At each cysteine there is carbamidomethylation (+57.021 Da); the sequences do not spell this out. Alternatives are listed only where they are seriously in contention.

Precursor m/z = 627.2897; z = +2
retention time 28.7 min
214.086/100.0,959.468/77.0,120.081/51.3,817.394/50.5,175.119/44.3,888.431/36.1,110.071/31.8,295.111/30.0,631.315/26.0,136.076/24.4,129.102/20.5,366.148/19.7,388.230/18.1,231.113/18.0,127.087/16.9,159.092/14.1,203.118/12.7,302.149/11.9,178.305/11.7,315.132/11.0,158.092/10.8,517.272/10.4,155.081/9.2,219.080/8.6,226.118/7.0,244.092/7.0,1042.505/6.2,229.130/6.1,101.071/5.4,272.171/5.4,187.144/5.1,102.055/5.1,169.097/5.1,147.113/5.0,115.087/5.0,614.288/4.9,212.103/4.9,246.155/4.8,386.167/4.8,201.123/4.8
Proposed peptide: FM[Oxidation]AAWNEAAAR
How sure: 99%
Elemental formula: C55H80N16O16S
Explained intensity: 63%
Bond coverage: 8 of 10
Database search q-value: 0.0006
Protein: Uncharacterized protein (O3P69_020081, A0AAW0TKK3)
Organism: Scylla paramamosain
Peak labels: 102.055: immonium E | 120.081: immonium F | 158.092: y1-NH3 | 159.092: immonium W | 175.119: y1 | 219.080: int(M[Oxidation]A) | 229.130: y2-NH3 | 231.113: b2-CH4SO | 244.092: int(NE) | 246.155: y2 | 295.111: b2 | 302.149: b3-CH4SO | 315.132: int(NEA) | 366.148: b3 | 386.167: int(NEAA) | 388.230: y4 | 517.272: y5 | 614.288: y6-NH3 | 631.315: y6 | 817.394: y7 | 888.431: y8 | 959.468: y9 | 1042.505: y10-CH4SO

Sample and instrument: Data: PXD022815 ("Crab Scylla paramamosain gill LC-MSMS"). This sample is of Scylla paramamosain origin. Proteins were digested with trypsin. Acquired on Orbitrap Fusion Lumos with HCD.